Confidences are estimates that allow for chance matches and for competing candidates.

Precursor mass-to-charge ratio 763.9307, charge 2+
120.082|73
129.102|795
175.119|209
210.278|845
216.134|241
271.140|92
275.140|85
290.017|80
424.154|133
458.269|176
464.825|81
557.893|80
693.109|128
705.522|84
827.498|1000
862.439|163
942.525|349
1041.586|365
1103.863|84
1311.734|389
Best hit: SKGNVVDPVTLIER
Probability: 90%
Formula: C66H115N19O22; Error: +0.3 ppm; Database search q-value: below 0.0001; Protein match: Methionine--tRNA ligase (metG, P37465); Location: 315-328; Precursor neutral mass: 1525.847 Da; Order not shown by the fragments: S1-K2, G3-V5, P8-E13
Fragment annotation: 175.119 y1; 216.134 b2; 271.140 int GNV; 827.498 y7; 942.525 y8; 1041.586 y9; 1311.734 y12

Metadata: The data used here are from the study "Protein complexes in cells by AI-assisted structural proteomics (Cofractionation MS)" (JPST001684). The sample was sourced from Bacillus subtilis subsp. subtilis str. 168. Recorded for this sample: strain: 168. Peptides were produced with trypsin as the protease. Mass spectrometer: Q Exactive.